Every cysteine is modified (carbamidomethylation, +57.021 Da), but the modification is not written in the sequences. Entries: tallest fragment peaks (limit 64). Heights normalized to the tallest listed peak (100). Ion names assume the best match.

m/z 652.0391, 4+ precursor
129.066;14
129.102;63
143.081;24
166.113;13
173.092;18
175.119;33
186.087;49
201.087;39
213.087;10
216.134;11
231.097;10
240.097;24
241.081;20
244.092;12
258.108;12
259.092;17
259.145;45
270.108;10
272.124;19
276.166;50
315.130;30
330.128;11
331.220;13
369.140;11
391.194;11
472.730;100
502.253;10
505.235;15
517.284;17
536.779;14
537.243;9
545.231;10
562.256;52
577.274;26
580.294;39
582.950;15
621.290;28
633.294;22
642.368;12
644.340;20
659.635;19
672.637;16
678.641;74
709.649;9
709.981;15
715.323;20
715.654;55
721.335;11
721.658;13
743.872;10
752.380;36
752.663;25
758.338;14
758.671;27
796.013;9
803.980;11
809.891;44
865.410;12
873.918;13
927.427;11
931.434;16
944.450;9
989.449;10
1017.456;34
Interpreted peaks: {"y(1) +R": 175.119, "y(2) +R": 331.220, "y(2)^2+": 166.113, "y(4) +GE": 517.284, "y(4)^2+": 259.145, "y(9)": 944.450, "y(9)^2+": 472.730, "y(10)^2+ +K": 536.779, "y(11)^2+ +S": 580.294, "y(12)^2+ +K": 644.340, "y(14)^2+ +SE": 752.380, "y(15)^2+ +D": 809.891, "y(16)^2+ +Q": 873.918, "y(16)^3+": 582.950, "y(17)^2+ +D": 931.434, "y(17)^3+": 621.290, "y(18)^3+ +D": 659.635, "y(19)^2+ +G": 1017.456, "y(19)^3+": 678.641, "b(2) +[Carbamyl]-AA": 186.087, "b(3) +E": 315.130, "y(9)-17": 927.427, "y(14)-17^2+": 743.872, "y(16)-17^2+": 865.410, "internal AG": 129.066, "internal AE-28": 173.092, "internal AE": 201.087, "internal EE-28": 231.097, "internal EQ-18": 240.097, "internal EE-18": 241.081, "internal DQ": 244.092, "internal EQ": 258.108, "internal EE": 259.092, "internal AEE": 330.128}
ID: [Carbamyl]-AAEEQGDDQDSEKSKPAGSDGERR (0.99)
Calculated mass: 2604.1284 Da
Bonds covered: 15 of 23
Taxon: Homo sapiens
Observed mass: 2604.127 Da
Order not shown by the fragments: A1-A2, E4-Q5, S11-E12, P16-D20, G21-E22
Apparently also in the isolation window: KSPGDEDDKDCKEEENKSSSEGGDAGNDTR (5+, m/z 652.07): b(2) 216.134, y(2) 276.166, y(3) 391.194, y(4) 505.235, y(5) 562.256, y(6) 633.294

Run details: The specimen is from Homo sapiens. The sample: clinical group: histologically normal; time: fetal; material: testis; extract: basic reversed-phase peptide fractionation; method: basic reversed-phase fractionation, LTQ Orbitrap Elite; fraction: 19. Protease used: trypsin. The data were collected using HCD fragmentation.